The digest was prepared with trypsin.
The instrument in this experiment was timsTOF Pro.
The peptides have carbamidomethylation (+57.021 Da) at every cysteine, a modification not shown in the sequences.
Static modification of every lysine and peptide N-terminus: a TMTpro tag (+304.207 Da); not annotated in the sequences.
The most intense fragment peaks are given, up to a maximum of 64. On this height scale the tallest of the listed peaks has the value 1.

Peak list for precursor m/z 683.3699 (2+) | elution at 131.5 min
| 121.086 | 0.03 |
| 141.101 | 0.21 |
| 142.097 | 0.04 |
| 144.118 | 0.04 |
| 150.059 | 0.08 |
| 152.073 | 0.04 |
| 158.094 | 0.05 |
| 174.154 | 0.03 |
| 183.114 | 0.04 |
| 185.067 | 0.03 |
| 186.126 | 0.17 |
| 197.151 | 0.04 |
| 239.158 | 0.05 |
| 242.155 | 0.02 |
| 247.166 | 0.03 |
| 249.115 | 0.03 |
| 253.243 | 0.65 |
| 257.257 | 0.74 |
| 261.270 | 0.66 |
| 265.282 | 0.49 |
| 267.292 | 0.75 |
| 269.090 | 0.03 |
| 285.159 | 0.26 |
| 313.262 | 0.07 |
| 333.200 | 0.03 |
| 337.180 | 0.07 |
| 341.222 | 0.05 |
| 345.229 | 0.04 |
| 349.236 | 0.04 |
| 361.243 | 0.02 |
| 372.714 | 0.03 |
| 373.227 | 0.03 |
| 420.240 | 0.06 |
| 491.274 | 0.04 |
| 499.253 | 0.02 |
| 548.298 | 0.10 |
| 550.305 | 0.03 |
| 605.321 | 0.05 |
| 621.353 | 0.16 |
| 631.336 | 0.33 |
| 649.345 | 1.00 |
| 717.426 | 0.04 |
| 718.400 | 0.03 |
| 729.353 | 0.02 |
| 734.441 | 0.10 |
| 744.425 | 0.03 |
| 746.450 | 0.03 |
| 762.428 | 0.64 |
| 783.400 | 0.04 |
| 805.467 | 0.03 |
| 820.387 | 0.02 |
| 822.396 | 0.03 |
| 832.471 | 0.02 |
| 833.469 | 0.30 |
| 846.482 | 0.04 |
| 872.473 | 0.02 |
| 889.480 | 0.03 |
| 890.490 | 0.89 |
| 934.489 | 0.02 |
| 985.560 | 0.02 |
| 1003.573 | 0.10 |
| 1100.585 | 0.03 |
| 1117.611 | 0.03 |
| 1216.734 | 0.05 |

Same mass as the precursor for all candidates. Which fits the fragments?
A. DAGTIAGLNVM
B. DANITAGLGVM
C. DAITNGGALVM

Choice A, DAGTIAGLNVM. Matched b and y ions: 10 for A, 7 for B and 4 for C.

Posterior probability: 99%
Fragment ions:
ion	m/z
y1	150.059
b1	420.240
b2	491.274
b3	548.298
a4	621.353
b4-18	631.336
b4	649.345
b5-18	744.425
b5	762.428
a6	805.467
b6	833.469
b7-18	872.473
b7	890.490
b8-18	985.560
b8	1003.573
b9-17	1100.585
b9	1117.611